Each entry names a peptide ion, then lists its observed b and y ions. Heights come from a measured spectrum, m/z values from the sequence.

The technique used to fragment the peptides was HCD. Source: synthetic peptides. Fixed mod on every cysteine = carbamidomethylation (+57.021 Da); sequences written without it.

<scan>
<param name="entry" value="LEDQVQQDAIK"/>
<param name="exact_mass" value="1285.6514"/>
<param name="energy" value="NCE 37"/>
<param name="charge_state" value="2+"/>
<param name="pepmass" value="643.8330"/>
<x>147.113 243.134 260.197 331.234 358.161 446.261 486.219 574.320 585.288 702.378 713.346 801.446 929.505 1044.532 1173.575</x>
<y>49 100 22 35 32 47 15 43 7 64 3 51 13 43 11</y>
<assignment>"y1" "b2" "y2" "y3" "b3" "y4" "b4" "y5" "b5" "y6" "b6" "y7" "y8" "y9" "y10"</assignment>
</scan>

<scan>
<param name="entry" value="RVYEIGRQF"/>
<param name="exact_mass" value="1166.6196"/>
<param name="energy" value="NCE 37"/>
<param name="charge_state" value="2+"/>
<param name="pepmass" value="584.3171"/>
<x>166.086 294.145 419.240 437.748 501.778 507.267 548.283 620.352 661.367 718.388 749.394 874.489 912.457 1011.526</x>
<y>17 8 17 83 17 17 100 50 42 50 17 8 75 42</y>
<assignment>"y1" "y2" "b3" "b7(2+)" "b8(2+)" "y4" "b4" "y5" "b5" "b6" "y6" "b7" "y7" "y8"</assignment>
</scan>

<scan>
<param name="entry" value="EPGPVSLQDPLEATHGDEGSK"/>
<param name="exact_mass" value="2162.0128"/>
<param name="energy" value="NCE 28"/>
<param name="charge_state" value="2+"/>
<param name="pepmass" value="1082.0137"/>
<x>291.166 420.209 480.245 592.257 680.361 729.316 808.420 830.364 842.395 901.401 923.447 940.455 968.966 1008.961 1017.492 1030.444 1240.580 1355.607 1483.666 1596.750 1683.782</x>
<y>11 21 7 25 7 18 11 18 14 25 21 14 64 11 29 11 100 25 14 7 7</y>
<assignment>"y3" "y4" "b5" "y6" "b7" "y7" "b8" "y8" "y16(2+)" "y9" "b9" "y18(2+)" "y19(2+)" "b20(2+)" "y20(2+)" "y10" "y12" "y13" "y14" "y15" "y16"</assignment>
</scan>

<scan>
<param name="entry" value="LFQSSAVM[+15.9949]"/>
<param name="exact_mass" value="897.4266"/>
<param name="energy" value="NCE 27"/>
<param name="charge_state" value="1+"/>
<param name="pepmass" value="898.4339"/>
<x>166.053 261.160 265.122 336.159 389.218 423.191 476.250 510.223 563.282 634.320 638.281 733.388 785.350</x>
<y>87 33 100 41 80 52 29 54 24 100 52 72 9</y>
<assignment>"y1" "b2" "y2" "y3" "b3" "y4" "b4" "y5" "b5" "b6" "y6" "b7" "y7"</assignment>
</scan>

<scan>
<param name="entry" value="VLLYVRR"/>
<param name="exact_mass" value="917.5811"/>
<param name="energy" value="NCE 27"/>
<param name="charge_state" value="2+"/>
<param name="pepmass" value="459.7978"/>
<x>175.119 213.160 297.180 326.244 331.220 353.722 410.264 430.288 489.307 593.352 706.436 744.477 819.520</x>
<y>97 100 10 25 8 86 78 21 7 56 79 56 10</y>
<assignment>"y1" "b2" "y4(2+)" "b3" "y2" "y5(2+)" "y6(2+)" "y3" "b4" "y4" "y5" "b6" "y6"</assignment>
</scan>

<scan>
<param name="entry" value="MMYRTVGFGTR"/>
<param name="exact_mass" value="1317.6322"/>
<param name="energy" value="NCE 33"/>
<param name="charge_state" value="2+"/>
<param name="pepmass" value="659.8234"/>
<x>175.119 263.088 276.167 333.188 426.152 447.251 480.257 528.783 537.278 582.253 594.303 636.346 683.300 737.394 782.369 839.390 986.459 1043.480 1144.528</x>
<y>100 43 4 13 7 9 11 14 43 21 6 36 8 67 19 18 21 22 21</y>
<assignment>"y1" "b2" "y2" "y3" "b3" "y8(2+)" "y4" "y9(2+)" "y5" "b4" "y10(2+)" "y6" "b5" "y7" "b6" "b7" "b8" "b9" "b10"</assignment>
</scan>

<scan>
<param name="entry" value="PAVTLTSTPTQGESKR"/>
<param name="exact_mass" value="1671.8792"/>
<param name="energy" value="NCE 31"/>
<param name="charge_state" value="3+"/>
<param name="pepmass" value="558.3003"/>
<x>169.097 175.119 268.166 288.659 303.214 352.688 369.213 390.246 403.212 451.738 482.297 502.262 545.778 576.310 583.345 596.302 652.844 670.377 703.368 704.369 752.902 771.425 788.420 805.416 902.469 1003.517 1090.549 1191.596 1304.680</x>
<y>80 10 36 3 2 3 17 10 8 89 14 19 14 46 9 41 29 5 46 38 35 5 20 23 100 11 15 13 2</y>
<assignment>"b2" "y1" "b3" "y5(2+)" "y2" "y6(2+)" "b4" "y3" "y7(2+)" "y8(2+)" "b5" "y9(2+)" "y10(2+)" "y5" "b6" "y11(2+)" "y12(2+)" "b7" "y13(2+)" "y6" "y14(2+)" "b8" "y15(2+)" "y7" "y8" "y9" "y10" "y11" "y12"</assignment>
</scan>

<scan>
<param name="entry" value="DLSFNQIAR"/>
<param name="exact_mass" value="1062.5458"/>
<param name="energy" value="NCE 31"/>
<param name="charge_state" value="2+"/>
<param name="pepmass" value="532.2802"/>
<x>175.119 229.118 246.156 316.150 359.240 374.709 418.225 487.299 601.342 748.410 818.404 835.442</x>
<y>11 30 12 9 11 2 3 13 46 36 5 100</y>
<assignment>"y1" "b2" "y2" "b3" "y3" "y6(2+)" "y7(2+)" "y4" "y5" "y6" "b7" "y7"</assignment>
</scan>